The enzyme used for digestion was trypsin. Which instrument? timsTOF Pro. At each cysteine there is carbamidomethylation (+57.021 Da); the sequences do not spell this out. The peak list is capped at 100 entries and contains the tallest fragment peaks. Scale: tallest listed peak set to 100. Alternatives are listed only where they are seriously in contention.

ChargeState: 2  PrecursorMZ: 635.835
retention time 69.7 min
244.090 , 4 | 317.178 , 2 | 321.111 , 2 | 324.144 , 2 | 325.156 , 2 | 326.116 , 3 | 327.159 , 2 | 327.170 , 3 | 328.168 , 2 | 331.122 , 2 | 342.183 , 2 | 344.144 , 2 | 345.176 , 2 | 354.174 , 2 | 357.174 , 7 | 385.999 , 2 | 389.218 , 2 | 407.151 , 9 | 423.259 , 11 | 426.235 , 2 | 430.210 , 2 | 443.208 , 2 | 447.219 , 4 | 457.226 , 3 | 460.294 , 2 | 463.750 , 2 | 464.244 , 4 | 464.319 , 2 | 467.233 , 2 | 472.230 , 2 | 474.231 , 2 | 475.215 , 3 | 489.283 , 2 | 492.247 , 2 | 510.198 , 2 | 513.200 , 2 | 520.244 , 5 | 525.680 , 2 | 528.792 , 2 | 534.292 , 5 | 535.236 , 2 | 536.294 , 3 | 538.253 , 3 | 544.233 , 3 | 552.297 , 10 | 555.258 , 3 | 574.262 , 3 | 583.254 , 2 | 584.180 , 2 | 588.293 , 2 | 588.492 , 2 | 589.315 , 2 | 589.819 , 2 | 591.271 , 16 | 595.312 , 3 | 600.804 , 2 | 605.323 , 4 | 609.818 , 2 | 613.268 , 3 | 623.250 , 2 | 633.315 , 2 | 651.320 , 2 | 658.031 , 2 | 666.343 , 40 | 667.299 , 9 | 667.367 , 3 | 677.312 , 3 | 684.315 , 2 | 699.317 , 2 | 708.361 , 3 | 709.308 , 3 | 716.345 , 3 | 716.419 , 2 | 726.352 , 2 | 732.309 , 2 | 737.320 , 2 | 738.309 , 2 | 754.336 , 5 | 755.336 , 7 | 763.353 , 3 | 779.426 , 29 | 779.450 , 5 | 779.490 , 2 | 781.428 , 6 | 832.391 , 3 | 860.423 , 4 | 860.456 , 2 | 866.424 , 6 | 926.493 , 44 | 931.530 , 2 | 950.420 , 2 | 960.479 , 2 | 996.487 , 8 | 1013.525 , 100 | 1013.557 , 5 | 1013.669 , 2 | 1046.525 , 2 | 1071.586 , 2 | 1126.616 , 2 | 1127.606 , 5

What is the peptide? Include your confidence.
GSISFINEYIK
Match confidence: confident, 99%

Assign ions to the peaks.
ion	m/z
internal-NE	244.090
a4+	317.178
b4+	345.176
internal-INE	357.174
y3+	423.259
y7++	463.750
b5-H2O+	474.231
b5+	492.247
y4-H2O+	534.292
y4+	552.297
b6+	605.323
y5+	666.343
y6+	779.426
y7+	926.493
y8+	1013.525
y9+	1126.616

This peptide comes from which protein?
Serpin family A member 10 (serpina10b, A0A8C9YVY0, Sander lucioperca), residues 162 to 172.

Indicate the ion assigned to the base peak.
That peak, m/z 1013.525, is y8+: the last 8 residues (SFINEYIK), charge 1+.